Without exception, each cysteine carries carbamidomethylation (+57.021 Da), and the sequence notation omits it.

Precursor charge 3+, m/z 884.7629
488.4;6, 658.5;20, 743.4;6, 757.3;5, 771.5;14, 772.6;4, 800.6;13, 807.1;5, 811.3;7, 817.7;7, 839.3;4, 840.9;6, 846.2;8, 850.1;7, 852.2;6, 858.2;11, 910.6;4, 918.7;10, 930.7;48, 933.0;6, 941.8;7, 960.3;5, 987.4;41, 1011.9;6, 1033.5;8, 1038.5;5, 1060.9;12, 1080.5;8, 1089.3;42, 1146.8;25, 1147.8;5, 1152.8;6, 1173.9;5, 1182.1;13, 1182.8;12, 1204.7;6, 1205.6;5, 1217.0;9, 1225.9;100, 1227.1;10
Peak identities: y4 = 488.4 | y6 = 658.5 | y14^2 = 743.4 | y7 = 771.5 | y7 M+1 = 772.6 | y15^2 = 800.6 | y8 = 918.7 | y17^2 = 930.7 | y18^2 = 987.4 | y9 or b20^2 = 1033.5 | y19^2 = 1060.9 | y20^2 = 1089.3 | y21^2 = 1146.8 | y22^2 = 1182.1 | y11 = 1204.7 | y11 M+1 = 1205.6 | y23^2 = 1225.9
Sequence: TTSADGFILFNSGDGNDFIAVELVK and a sodium ion in place of a proton (+21.982 Da), position not fixed by the fragments
Certainty: 90%

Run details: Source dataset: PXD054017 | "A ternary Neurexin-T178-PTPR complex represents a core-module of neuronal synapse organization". The study's record names Mus musculus and Rattus norvegicus. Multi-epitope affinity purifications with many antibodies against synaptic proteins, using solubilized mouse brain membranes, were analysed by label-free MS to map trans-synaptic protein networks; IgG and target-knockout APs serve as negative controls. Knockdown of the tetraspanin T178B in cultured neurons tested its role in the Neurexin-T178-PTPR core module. Sample details: material: brain membrane fraction; treatment: affinity purification with anti-NRX3; method: Orbitrap Elite, CID top10. The digesting enzyme was trypsin. Fragment m/z values are accurate only to about 0.5.